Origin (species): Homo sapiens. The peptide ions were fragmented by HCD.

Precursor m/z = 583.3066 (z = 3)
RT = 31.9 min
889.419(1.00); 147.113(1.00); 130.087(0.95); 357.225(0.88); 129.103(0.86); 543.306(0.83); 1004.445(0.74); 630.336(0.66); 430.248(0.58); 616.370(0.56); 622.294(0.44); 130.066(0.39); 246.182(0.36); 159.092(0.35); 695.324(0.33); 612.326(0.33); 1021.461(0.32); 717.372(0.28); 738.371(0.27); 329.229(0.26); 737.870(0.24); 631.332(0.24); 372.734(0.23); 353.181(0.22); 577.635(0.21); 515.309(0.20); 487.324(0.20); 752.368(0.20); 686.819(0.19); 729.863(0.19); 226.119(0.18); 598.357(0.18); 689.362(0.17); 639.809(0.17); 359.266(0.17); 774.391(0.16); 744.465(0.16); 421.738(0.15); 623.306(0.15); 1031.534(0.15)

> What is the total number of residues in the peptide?
15 residues in total.

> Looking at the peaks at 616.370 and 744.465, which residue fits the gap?
The residue mass of lysine (K) is 128.095, which matches the gap of 128.095.

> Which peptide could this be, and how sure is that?
1. RTVWSSGDDKEQLVK (99%)

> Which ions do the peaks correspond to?
147.113: y1 +K
246.182: y2 +V
359.266: y3 +L
487.324: y4 +Q
616.370: y5 +E
744.465: y6 +K
372.734: y6²⁺
430.248: y7²⁺ +D
1031.534: y9 +GD
357.225: b3 +RTV
543.306: b4 +W
630.336: b5 +S
717.372: b6 +S
774.391: b7 +G
889.419: b8 +D
1004.445: b9 +D
695.324: b12²⁺ +KEQ
129.103: y1-H2O
130.087: y1-NH3
598.357: y5-H2O
421.738: y7-NH3²⁺
612.326: b5-H2O
622.294: b11-H2O²⁺
329.229: a3
515.309: a4
577.635: p-NH3³⁺
159.092: imm. W

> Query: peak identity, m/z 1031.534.
The ion observed at m/z 1031.534 is y9. It represents the last 9 residues (GDDKEQLVK), charge 1+.

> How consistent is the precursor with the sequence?
Calculated m/z: 583.3040; error: +4.5 ppm.

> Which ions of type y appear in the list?
y1, y2, y3, y4, y5, y6, y7 and y9.